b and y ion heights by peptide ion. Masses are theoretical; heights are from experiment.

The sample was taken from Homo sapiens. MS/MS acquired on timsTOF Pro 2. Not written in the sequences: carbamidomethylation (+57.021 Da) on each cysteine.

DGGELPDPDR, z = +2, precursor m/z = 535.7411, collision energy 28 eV
290.1459 [0.167] (y(2)+)
359.1198 [0.427] (b(4)+)
387.1987 [0.177] (y(3)+)
472.2038 [0.154] (b(5)+)
502.2256 [0.205] (y(4)+)
599.2784 [1.000] (y(5)+)
684.2835 [0.072] (b(7)+)
712.3624 [0.334] (y(6)+)
841.4050 [0.150] (y(7)+)
896.3632 [0.188] (b(9)+)
898.4265 [0.102] (y(8)+)
955.4479 [0.191] (y(9)+)

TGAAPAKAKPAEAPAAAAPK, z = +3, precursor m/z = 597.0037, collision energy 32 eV
313.1870 [0.287] (y(7)++)
398.2034 [0.450] (b(5)+)
398.7374 [0.620] (b(9)++)
413.2269 [0.257] (y(9)++)
457.2769 [0.497] (y(5)+)
596.8379 [0.357] (y(13)++)
597.3355 [0.386] (b(7)+)
625.3668 [0.462] (y(7)+)
660.8853 [0.421] (y(14)++)
668.3726 [0.374] (b(8)+)
696.4039 [0.298] (y(8)+)
780.4489 [0.386] (y(17)++)
796.4676 [1.000] (b(9)+)
825.4465 [0.275] (y(9)+)
896.4836 [0.327] (y(10)+)
964.5574 [0.766] (b(11)+)
993.5364 [0.351] (y(11)+)
1093.6000 [0.257] (b(12)+)

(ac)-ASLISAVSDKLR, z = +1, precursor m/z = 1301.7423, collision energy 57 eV
314.1711 [0.418] (b(3)+)
514.2871 [0.146] (b(5)+)
585.3243 [1.000] (b(6)+)
717.4254 [0.515] (y(6)+)
788.4625 [0.279] (y(7)+)
988.5786 [0.285] (y(9)+)
1101.6626 [0.176] (y(10)+)
1188.6947 [0.133] (y(11)+)

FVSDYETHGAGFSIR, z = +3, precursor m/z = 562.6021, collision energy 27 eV
247.1441 [0.251] (b(2)+)
473.2487 [0.502] (y(9)++)
579.3250 [0.216] (y(5)+)
619.3016 [0.299] (y(11)++)
650.3621 [0.325] (y(6)+)
656.2856 [0.416] (b(12)++)
676.8151 [0.403] (y(12)++)
707.3835 [0.134] (y(7)+)
720.3311 [1.000] (y(13)++)
769.8654 [0.407] (y(14)++)
844.4424 [0.273] (y(8)+)
945.4901 [0.134] (y(9)+)
979.4156 [0.147] (b(8)+)

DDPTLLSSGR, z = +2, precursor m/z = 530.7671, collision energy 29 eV
319.1725 [0.074] (y(3)+)
328.1139 [0.067] (b(3)+)
406.2045 [0.177] (y(4)+)
429.1616 [0.057] (b(4)+)
519.2885 [1.000] (y(5)+)
542.2457 [0.142] (b(5)+)
632.3726 [0.469] (y(6)+)
655.3297 [0.060] (b(6)+)
733.4203 [0.202] (y(7)+)
742.3618 [0.013] (b(7)+)
829.3938 [0.098] (b(8)+)
830.4730 [0.128] (y(8)+)
945.5000 [0.053] (y(9)+)

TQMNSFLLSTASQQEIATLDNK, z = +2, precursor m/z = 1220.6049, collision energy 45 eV
261.1557 [1.000] (y(2)+)
376.1827 [0.516] (y(3)+)
475.1970 [0.807] (b(4)+)
489.2667 [0.548] (y(4)+)
590.3144 [0.979] (y(5)+)
661.3515 [0.387] (y(6)+)
709.2974 [0.602] (b(6)+)
774.4356 [0.484] (y(7)+)
822.3815 [0.473] (b(7)+)
903.4782 [0.355] (y(8)+)
935.4655 [0.559] (b(8)+)
1022.4976 [0.269] (b(9)+)
1031.5367 [0.108] (y(9)+)
1159.5953 [0.409] (y(10)+)
1194.5824 [0.484] (b(11)+)
1246.6273 [0.237] (y(11)+)
1418.7122 [0.398] (y(13)+)
1537.7316 [0.645] (b(14)+)

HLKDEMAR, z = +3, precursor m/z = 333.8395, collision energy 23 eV
246.1561 [0.776] (y(2)+)
247.6397 [0.259] (b(4)++)
251.1503 [0.354] (b(2)+)
375.1842 [0.486] (y(6)++)
377.1966 [1.000] (y(3)+)
379.2452 [0.472] (b(3)+)
494.2722 [0.184] (b(4)+)
506.2391 [0.706] (y(4)+)
621.2661 [0.755] (y(5)+)
623.3148 [0.532] (b(5)+)
749.3610 [0.330] (y(6)+)
754.3552 [0.145] (b(6)+)

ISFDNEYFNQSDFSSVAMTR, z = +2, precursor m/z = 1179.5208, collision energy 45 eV
276.1666 [0.708] (y(2)+)
478.2442 [0.194] (y(4)+)
577.3126 [0.447] (y(5)+)
664.3447 [0.680] (y(6)+)
706.3043 [0.466] (b(6)+)
751.3767 [0.252] (y(7)+)
869.3676 [1.000] (b(7)+)
898.4451 [0.874] (y(8)+)
1013.4720 [0.641] (y(9)+)
1016.4360 [0.485] (b(8)+)
1100.5040 [0.320] (y(10)+)
1130.4789 [0.117] (b(9)+)
1258.5375 [0.291] (b(10)+)
1489.6740 [0.214] (y(13)+)

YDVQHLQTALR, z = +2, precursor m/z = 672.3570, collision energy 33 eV
279.0975 [0.744] (b(2)+)
288.2030 [0.604] (y(2)+)
378.1660 [0.719] (b(3)+)
460.2878 [0.983] (y(4)+)
506.2245 [0.248] (b(4)+)
588.3464 [0.735] (y(5)+)
643.2834 [0.430] (b(5)+)
701.4305 [0.604] (y(6)+)
756.3675 [0.488] (b(6)+)
838.4894 [1.000] (y(7)+)
884.4261 [0.339] (b(7)+)
966.5479 [0.397] (y(8)+)
985.4738 [0.306] (b(8)+)
1056.5109 [0.421] (b(9)+)
1065.6163 [0.678] (y(9)+)
1180.6433 [0.083] (y(10)+)

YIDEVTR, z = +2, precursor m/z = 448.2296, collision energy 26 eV
276.1666 [0.038] (y(2)+)
277.1547 [0.033] (b(2)+)
375.2350 [0.084] (y(3)+)
392.1816 [0.007] (b(3)+)
504.2776 [0.128] (y(4)+)
521.2242 [0.038] (b(4)+)
619.3046 [1.000] (y(5)+)
620.2926 [0.046] (b(5)+)
721.3403 [0.030] (b(6)+)
732.3887 [0.190] (y(6)+)